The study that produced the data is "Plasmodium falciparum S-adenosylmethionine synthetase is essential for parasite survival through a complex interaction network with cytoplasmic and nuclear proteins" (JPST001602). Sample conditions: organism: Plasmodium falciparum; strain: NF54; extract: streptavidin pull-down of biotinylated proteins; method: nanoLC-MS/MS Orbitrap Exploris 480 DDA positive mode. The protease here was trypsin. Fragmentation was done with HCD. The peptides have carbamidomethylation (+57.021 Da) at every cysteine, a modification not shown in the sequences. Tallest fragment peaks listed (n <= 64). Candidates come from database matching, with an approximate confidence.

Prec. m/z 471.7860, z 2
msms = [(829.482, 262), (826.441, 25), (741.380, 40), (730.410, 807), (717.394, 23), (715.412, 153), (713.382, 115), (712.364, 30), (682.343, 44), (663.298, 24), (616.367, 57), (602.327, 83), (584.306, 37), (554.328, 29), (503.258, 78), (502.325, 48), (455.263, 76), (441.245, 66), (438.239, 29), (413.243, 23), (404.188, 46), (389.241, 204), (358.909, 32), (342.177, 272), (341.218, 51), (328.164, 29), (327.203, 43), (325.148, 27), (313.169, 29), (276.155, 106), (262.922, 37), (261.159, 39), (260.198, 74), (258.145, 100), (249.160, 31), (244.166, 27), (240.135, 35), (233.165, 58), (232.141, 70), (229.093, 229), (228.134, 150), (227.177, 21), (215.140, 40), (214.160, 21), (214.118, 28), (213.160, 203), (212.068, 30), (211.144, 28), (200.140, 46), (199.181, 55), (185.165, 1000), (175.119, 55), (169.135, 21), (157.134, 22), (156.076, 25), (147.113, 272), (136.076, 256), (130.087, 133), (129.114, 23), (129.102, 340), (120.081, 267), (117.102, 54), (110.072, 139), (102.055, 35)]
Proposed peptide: LVNNIIEK (prob. 99%)
Modifications: none; Intensity explained: 70%; Cleavages seen: 7 of 7; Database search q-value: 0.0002; Order not shown by the fragments: none
Interpreted peaks:
- 102.06: Imm-E
- 129.10: y_1-H2O
- 130.09: y_1-NH3
- 147.11: y_1
- 185.17: a_2
- 199.18: int(II-CO)
- 200.14: int(NI-CO)
- 213.16: b_2
- 214.12: int(VN)
- 227.18: int(II)
- 228.13: int(NI)
- 229.09: int(NN)
- 258.15: y_2-H2O
- 276.16: y_2
- 327.20: b_3
- 328.16: int(VNN)
- 341.22: int(NII)
- 342.18: int(NNI)
- 389.24: y_3
- 441.25: b_4
- 455.26: int(NNII)
- 502.33: y_4
- 554.33: b_5
- 616.37: y_5
- 713.38: y_6-NH3
- 730.41: y_6
- 829.48: y_7